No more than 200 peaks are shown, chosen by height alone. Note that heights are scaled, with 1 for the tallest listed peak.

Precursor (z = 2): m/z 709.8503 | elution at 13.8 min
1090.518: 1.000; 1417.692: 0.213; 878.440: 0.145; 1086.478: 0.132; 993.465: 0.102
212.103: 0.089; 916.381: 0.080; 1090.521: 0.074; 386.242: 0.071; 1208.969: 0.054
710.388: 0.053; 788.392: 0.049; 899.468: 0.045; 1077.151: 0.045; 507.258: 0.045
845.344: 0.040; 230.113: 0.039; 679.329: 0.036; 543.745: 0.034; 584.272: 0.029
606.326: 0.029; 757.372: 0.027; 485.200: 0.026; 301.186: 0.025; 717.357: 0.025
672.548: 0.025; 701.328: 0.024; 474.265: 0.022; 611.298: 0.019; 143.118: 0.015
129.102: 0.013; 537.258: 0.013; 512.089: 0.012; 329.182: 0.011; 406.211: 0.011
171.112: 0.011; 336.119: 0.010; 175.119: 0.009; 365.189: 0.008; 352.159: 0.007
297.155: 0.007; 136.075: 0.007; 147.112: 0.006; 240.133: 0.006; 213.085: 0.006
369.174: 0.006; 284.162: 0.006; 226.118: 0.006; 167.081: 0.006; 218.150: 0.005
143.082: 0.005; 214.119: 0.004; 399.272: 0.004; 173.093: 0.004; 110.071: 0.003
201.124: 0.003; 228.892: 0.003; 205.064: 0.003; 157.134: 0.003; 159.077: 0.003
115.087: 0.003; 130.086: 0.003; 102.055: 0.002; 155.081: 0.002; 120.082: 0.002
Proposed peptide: ASAVPDGSQVTC[+57.0215]VK [confident, 99%]
PTMs: carbamidomethylation on C12
Chemical formula: C58H99N17O22S
Error: -0.8 ppm
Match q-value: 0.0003
From protein: Uncharacterized protein (CHLRE_14g626500v5, A0A2K3CYC1)
Protein positions: 552-565
Taxon: Chlamydomonas reinhardtii
Marked peaks: y1 147.112; y3 406.211; y4 507.258; y5 606.326; y8 878.440; y9 993.465; y10 1090.521; b2 159.077; b3 230.113; b4 329.182; y1-H2O 129.102; y1-NH3 130.086; y6-NH3 717.357; b3-H2O 212.103; a4 301.186; prec-NH3^2 701.328; internal VPDG 369.174; internal PDGSQ 485.200

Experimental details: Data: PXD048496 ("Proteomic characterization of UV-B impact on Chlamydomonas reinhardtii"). The sample was obtained from Chlamydomonas reinhardtii. The study examines how UV-B exposure changes the proteome of the green alga Chlamydomonas reinhardtii, with attention to photoprotection and light-harvesting complex proteins. Cells were exposed to UV-B or kept under a UV-B-blocking filter, both under dim white light, for 16 h, in three biological replicates each. Proteins were subjected to digestion with trypsin. The mass spectrometer used for acquisition was Q Exactive HF.